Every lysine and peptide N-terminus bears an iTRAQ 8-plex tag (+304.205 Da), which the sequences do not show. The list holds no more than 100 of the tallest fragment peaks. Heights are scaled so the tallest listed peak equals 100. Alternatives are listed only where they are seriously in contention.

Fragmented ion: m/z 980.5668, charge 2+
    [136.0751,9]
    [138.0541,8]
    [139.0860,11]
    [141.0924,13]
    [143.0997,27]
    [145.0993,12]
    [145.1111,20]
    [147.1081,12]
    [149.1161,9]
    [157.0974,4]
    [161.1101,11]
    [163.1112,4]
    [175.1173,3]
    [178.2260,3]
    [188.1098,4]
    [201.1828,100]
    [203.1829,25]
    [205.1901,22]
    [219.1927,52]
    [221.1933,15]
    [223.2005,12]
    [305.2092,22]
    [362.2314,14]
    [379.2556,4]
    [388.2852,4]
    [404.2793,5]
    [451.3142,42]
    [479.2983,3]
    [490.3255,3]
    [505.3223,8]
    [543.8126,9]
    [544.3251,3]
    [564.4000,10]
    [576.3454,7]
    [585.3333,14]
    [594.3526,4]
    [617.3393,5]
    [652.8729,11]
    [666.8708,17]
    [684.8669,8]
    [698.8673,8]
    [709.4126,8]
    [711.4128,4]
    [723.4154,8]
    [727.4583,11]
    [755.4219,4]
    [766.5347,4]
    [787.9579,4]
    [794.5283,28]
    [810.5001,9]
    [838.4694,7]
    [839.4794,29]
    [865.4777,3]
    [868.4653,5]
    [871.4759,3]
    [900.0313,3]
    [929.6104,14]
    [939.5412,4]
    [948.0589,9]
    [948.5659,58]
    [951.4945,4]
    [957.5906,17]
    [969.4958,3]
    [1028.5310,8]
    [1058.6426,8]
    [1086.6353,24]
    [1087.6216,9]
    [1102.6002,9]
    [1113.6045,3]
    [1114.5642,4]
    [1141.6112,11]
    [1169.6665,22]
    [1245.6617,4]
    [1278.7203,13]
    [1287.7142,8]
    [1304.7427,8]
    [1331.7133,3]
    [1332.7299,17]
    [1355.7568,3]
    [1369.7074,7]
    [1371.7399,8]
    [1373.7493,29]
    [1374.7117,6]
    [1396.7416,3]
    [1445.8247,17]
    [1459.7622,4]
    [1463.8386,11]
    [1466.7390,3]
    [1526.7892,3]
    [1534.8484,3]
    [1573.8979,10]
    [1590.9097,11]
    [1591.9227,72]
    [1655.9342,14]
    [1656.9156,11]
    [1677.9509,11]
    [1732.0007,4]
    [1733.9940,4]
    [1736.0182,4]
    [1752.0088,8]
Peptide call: GKYEM[+15.9949]YLK
P(correct): 99%
Theoretical neutral mass: 1959.1267 Da
Explained intensity: 29%
Bonds covered: 7 of 7
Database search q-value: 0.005
Residues whose order the peaks leave open: none
Interpreted peaks: imm Y (136.0751), whole tag (305.2092), b1 (362.2314), y1 (451.3142), b4^2+ (543.8126), y2 (564.4000), b5^2+ (617.3393), b6^2+ (698.8673), y3 (727.4583), b7^2+ (755.4219), a2 (766.5347), b2 (794.5283), y4-CH4SO (810.5001), a3 (929.6104), y5-CH4SO (939.5412), p-CH4SO^2+ (948.5659), b3 (957.5906), a4 (1058.6426), b4 (1086.6353), y6-CH4SO (1102.6002), b5-CH4SO (1169.6665), b6-CH4SO (1332.7299), b6 (1396.7416)

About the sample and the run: Origin (species): Bos taurus. The study examines how infection with the liver fluke Fasciola gigantica changes the serum proteome of water buffaloes, in search of diagnostic biomarkers. Infected and mock-infected buffaloes were sampled at 3, 42 and 70 days post-infection, and pooled serum samples were compared by iTRAQ 8-plex labelling. Selected proteins were then validated by PRM. Peptides were generated by digestion with trypsin. These are HCD spectra acquired on LTQ Orbitrap.